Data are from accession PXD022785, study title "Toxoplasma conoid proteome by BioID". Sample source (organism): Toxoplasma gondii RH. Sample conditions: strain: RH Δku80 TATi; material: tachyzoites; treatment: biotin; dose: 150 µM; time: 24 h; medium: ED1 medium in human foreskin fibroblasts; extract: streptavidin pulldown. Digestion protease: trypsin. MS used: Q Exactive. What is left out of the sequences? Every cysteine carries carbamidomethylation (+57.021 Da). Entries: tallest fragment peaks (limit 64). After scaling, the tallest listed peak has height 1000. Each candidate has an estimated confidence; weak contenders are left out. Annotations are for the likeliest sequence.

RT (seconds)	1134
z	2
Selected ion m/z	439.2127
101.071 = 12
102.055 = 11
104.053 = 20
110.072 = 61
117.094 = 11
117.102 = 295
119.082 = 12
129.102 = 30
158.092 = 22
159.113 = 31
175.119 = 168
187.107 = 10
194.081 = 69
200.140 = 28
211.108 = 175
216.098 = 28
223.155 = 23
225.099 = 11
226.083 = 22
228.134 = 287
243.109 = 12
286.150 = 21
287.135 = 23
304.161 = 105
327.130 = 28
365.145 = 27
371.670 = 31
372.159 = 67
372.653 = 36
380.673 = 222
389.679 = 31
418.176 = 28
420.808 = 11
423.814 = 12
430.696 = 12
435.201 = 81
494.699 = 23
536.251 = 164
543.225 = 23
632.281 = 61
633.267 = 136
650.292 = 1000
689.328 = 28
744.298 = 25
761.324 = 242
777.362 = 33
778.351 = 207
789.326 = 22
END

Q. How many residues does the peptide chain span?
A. The peptide has 7 residues.

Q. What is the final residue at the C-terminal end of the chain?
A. R, arginine.

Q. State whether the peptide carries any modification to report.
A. No, nothing to report.

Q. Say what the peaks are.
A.
m/z 175.12: y1
m/z 304.16: y2
m/z 435.20: y3
m/z 536.25: y4
m/z 650.29: y5
m/z 778.35: y6
m/z 389.68: y6 2+
m/z 228.13: b2
m/z 158.09: y1-NH3
m/z 286.15: y2-H2O
m/z 287.14: y2-NH3
m/z 418.18: y3-NH3
m/z 632.28: y5-H2O
m/z 633.27: y5-NH3
m/z 761.32: y6-NH3
m/z 380.67: y6-H2O 2+
m/z 211.11: b2-NH3
m/z 200.14: a2
m/z 430.70: p-NH3 2+
m/z 216.10: int NT
m/z 243.11: int QN
m/z 101.07: Q immonium
m/z 102.06: E immonium
m/z 104.05: M immonium

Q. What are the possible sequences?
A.
1) VQNTMER (almost certain)

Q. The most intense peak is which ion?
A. The ion at m/z 650.292 is y5, corresponding to the last 5 residues (NTMER), charge 1+.

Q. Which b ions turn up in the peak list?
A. b2.

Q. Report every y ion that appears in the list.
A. y1, y2, y3, y4, y5 and y6.